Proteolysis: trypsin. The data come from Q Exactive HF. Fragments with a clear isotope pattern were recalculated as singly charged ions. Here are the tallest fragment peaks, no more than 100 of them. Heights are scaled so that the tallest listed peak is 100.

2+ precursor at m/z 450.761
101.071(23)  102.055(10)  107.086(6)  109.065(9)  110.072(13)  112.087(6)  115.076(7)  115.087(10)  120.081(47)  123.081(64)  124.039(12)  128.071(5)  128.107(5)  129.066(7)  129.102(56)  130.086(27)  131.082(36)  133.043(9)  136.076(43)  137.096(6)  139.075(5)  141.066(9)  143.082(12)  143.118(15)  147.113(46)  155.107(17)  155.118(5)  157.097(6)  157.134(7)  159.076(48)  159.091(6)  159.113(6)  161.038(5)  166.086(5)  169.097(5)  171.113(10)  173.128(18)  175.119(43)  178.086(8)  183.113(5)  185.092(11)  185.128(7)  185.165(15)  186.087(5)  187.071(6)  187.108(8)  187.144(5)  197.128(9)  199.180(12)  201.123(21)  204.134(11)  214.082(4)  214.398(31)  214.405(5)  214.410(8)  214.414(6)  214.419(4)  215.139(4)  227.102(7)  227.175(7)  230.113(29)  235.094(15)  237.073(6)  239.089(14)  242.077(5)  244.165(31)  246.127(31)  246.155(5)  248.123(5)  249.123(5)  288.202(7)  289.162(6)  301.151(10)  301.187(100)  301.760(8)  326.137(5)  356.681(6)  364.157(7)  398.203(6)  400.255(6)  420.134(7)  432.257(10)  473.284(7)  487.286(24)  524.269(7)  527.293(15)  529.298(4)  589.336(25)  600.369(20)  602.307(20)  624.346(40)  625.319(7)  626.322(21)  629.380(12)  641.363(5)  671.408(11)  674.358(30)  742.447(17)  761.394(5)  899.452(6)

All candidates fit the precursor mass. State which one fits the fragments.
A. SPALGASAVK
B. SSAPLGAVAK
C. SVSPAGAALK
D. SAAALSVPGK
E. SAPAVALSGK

D (SAAALSVPGK).

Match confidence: 0.99
What each peak is:
mz,ion
301.19,y3
129.10,y1-H2O
159.08,b2
147.11,y1
131.08,a2
230.11,b3
130.09,y1-NH3
487.29,y5
600.37,y6
742.45,y8
671.41,y7
204.13,y2
301.15,b4
141.07,b2-H2O
187.11,y2-NH3
400.26,y4